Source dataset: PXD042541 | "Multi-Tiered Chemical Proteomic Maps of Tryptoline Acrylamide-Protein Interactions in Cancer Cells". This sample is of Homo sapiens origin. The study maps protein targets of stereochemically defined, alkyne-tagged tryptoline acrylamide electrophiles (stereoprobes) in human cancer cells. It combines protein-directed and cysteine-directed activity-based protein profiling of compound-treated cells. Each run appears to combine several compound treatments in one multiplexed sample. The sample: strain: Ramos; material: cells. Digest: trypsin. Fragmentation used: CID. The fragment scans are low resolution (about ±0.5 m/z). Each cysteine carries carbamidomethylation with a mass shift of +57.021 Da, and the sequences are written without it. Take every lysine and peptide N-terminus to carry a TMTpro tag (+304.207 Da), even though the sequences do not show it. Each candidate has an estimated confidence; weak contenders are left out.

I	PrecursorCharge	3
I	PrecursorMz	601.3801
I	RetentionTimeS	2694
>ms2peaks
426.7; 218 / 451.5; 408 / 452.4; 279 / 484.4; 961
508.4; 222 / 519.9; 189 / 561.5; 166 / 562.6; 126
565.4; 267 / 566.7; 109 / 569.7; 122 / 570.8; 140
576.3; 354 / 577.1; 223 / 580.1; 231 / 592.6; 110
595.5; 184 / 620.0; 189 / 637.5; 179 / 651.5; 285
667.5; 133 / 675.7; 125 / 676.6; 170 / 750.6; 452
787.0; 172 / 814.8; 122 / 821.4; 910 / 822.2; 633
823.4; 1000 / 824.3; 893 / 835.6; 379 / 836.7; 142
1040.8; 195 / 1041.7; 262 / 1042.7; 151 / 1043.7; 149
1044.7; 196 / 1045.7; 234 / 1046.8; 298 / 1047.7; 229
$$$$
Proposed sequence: KDDALSLK
Estimated confidence: high, 95%
PTMs: only the fixed ones
Molecular formula: C62[13C]21H143N13[15N]6O23
Share of listed intensity explained: 29%
Bond coverage: 5 of 7
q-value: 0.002
Peak assignments: 451.5 y1, 651.5 y3, 835.6 y5, 484.4 b3^2+, 519.9 b4^2+, 576.3 b5^2+, 620.0 b6^2+, 676.6 b7^2+, 667.5 b7-H2O^2+, 595.5 parent-H2O^3+, 836.7 y5 isotope